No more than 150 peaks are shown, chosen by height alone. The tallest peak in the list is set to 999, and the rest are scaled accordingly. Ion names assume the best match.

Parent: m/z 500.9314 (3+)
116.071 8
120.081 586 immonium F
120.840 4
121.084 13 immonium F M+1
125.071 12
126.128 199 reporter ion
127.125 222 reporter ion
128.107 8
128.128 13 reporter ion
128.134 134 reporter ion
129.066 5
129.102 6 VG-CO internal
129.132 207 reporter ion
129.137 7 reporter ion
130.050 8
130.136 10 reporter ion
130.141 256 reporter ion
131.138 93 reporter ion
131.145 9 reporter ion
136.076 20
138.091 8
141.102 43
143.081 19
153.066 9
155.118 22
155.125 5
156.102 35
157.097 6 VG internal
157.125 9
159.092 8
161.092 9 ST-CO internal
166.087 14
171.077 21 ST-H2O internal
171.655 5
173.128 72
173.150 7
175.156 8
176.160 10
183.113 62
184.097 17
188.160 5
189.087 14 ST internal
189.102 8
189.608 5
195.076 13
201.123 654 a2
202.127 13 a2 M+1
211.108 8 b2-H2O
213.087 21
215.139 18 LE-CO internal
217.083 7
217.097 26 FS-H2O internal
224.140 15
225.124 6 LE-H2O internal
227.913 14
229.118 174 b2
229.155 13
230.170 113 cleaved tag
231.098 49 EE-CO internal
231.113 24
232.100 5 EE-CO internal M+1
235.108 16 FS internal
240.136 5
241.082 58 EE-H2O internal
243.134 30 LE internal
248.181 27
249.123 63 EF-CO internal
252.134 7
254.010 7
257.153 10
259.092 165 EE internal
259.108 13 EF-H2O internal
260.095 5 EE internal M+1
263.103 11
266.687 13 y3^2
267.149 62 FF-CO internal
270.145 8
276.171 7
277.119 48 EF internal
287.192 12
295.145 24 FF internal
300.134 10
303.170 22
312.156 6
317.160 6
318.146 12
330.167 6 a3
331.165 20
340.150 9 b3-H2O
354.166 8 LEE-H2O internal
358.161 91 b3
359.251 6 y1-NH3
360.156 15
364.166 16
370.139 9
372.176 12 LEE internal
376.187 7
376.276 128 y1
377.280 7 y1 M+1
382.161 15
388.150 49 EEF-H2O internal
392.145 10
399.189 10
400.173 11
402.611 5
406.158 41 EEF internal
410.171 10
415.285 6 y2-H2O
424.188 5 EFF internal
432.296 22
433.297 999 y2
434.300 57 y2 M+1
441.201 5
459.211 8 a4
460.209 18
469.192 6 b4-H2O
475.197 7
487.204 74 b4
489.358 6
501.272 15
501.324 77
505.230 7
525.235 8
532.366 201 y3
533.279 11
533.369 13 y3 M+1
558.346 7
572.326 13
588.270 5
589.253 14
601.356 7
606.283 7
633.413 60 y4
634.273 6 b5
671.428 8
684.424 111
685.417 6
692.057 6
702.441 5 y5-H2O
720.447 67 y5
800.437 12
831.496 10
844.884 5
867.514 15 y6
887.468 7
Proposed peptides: {"DLEEFFSTVGK(tmt)": "99%"}
PTMs: a TMT 6/10/11-plex tag on K11; Calculated monoisotopic mass: 1499.7711 Da; Matched intensity: 81%; Backbone bonds with an ion: 9 of 10; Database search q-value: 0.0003; Source protein: RNA-binding protein 39 (RBM39, Q14498); Position in protein: 168-178; Species: Homo sapiens

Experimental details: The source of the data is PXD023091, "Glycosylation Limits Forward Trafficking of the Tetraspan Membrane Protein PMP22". Taxon: Homo sapiens. Sample conditions: strain: HEK293; material: cell lysate; treatment: anti-myc co-immunoprecipitation (PMP22 bait); extract: anti-myc immunoprecipitate; method: TMT 6-plex, MudPIT LC-MS/MS. Protein cleavage by trypsin. The method of fragmentation was HCD.